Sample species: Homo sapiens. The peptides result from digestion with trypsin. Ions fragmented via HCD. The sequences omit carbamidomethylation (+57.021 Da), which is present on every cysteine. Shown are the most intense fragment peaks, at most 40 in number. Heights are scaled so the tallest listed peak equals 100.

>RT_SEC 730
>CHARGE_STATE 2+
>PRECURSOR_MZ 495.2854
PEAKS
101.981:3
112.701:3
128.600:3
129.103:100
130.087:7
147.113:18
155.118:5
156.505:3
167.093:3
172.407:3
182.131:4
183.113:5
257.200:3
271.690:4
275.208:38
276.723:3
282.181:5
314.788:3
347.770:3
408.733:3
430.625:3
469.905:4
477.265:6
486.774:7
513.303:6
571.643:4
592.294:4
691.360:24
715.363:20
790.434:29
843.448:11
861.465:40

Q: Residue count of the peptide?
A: Length: 9 residues.

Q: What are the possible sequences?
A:
1. KAVVDSDKK [0.99]

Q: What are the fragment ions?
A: 129.103 = y(1)-H2O, 130.087 = y(1)-NH3, 147.113 = y(1), 182.131 = b(2)-H2O, 183.113 = b(2)-NH3, 275.208 = y(2), 282.181 = b(3)-NH3, 477.265 = y(4), 486.774 = prec-NH3(2+), 513.303 = b(5), 592.294 = y(5), 691.360 = y(6), 715.363 = b(7), 790.434 = y(7), 843.448 = b(8), 861.465 = y(8)

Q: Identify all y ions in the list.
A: y1, y2, y4, y5, y6, y7 and y8.

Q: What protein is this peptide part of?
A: Probable ATP-dependent RNA helicase DDX46 (DDX46, Q7L014), residues 272 to 280.